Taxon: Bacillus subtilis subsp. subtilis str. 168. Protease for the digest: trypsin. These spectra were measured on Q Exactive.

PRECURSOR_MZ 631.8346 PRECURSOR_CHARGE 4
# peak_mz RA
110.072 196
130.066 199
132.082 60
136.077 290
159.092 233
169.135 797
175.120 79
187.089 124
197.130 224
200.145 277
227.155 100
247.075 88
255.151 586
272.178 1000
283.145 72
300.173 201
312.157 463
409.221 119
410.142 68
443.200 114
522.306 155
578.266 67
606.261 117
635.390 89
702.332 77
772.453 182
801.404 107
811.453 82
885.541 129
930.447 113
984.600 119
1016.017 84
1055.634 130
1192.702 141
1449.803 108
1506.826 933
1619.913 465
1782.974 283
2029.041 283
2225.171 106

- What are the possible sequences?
  WLPVDMYIGGAEHAVLHLLYAR - 0.99

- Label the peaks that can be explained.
  a2 at 272.178 | y14 at 1506.826 | internal PV-CO at 169.135 | y15 at 1619.913 | internal PVD at 312.157 | Y immonium at 136.077 | y16 at 1782.974 | y18 at 2029.041 | W immonium at 159.092 | internal PV at 197.130 | b2 at 300.173 | H immonium at 110.072 | y6 at 772.453 | y4 at 522.306 | y10 at 1192.702 | y9 at 1055.634 | y7 at 885.541 | y8 at 984.600 | y3 at 409.221 | internal PVDMY at 606.261 | internal PVDM at 443.200 | y13 at 1449.803 | y20 at 2225.171 | y5 at 635.390 | internal DM at 247.075 | y1 at 175.120 | internal DMY at 410.142